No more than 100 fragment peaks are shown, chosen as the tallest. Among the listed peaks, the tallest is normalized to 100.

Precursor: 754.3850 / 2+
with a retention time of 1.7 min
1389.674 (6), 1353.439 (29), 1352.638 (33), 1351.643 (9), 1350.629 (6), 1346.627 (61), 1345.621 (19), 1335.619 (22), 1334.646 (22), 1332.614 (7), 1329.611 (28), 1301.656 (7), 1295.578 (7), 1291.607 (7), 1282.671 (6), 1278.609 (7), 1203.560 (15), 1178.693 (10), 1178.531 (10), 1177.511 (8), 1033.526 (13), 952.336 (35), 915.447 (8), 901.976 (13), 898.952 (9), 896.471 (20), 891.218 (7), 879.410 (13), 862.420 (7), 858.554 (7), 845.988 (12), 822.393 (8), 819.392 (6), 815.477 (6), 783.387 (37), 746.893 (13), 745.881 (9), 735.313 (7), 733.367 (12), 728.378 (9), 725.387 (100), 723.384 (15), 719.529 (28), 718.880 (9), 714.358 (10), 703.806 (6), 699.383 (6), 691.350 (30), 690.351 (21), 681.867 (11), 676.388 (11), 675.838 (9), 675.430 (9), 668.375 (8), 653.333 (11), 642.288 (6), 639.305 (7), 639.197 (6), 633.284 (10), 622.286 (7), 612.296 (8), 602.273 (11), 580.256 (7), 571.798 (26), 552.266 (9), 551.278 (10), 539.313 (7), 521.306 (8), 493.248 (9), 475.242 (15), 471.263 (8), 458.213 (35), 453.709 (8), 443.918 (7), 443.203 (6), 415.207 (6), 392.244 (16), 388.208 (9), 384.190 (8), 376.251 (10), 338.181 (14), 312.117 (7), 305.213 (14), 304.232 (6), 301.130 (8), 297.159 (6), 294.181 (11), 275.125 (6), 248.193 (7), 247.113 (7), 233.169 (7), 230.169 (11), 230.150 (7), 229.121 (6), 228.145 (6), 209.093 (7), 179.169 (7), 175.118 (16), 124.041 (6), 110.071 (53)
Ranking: {"(tmtpro)-SFEDIHHYR": "99%"}
Elemental formula: C62[13C]7H99N17[15N]2O19
Calculated mass: 1506.7540 Da
Error: +0.9 ppm
Matched intensity: 29%
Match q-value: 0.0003
Protein match: GTPase KRas (KRAS, P01116)
Explained peaks: 110.071 imm H, 175.118 y1, 305.213 cleaved tag, 338.181 y2, 388.208 IHH internal, 392.244 b1, 458.213 y3-NH3, 475.242 y3, 521.306 b2-H2O, 539.313 b2, 612.296 y4, 725.387 y5, 745.881 precursor-NH3^2, 783.387 b4, 822.393 y6-H2O, 896.471 b5, 1033.526 b6

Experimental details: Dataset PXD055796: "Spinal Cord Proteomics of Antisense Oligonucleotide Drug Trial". Sample: Homo sapiens. Peptides were generated by digestion with trypsin. Which instrument and fragmentation? Orbitrap Astral and HCD.